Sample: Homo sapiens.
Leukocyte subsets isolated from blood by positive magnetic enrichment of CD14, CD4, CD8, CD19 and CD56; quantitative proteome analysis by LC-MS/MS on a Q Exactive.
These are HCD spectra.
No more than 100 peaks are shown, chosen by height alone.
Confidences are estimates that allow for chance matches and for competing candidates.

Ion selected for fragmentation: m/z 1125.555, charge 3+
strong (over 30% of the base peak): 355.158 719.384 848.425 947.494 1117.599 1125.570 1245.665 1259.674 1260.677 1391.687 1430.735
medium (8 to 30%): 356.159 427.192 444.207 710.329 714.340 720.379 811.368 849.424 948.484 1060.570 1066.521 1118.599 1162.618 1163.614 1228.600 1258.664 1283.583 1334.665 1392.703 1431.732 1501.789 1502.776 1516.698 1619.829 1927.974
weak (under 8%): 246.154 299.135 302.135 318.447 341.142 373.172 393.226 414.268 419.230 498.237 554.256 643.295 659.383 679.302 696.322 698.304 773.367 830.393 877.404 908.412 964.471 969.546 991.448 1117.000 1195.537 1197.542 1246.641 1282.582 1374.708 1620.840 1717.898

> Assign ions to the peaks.
246.154 -> y2, 393.226 -> y3, 719.384 -> y6, 848.425 -> y7, 947.494 -> y8, 1060.570 -> y9, 1117.599 -> y10, 1430.735 -> y13, 1501.789 -> y14, 1927.974 -> y18, 964.471 -> y18++, 302.135 -> b3, 373.172 -> b4, 444.207 -> b5, 643.295 -> b7, 714.340 -> b8, 877.404 -> b9, 1245.665 -> b13, 355.158 -> b4-H2O, 554.256 -> b6-H2O, 696.322 -> b8-H2O, 299.135 -> int(PNS), 419.230 -> int(AAYL), 427.192 -> int(PNSQ), 356.159 -> b4-H2O iso1, 849.424 -> y7 iso1, 1118.599 -> y10 iso1, 1431.732 -> y13 iso1

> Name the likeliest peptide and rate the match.
TEAAAQAAYLVGVSDPNSQAGQQGLVEPTQFAR - 99%

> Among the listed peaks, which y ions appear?
y2, y3, y6, y7, y8, y9, y10, y13, y14 and y18.

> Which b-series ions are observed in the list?
b3, b4, b5, b7, b8, b9 and b13.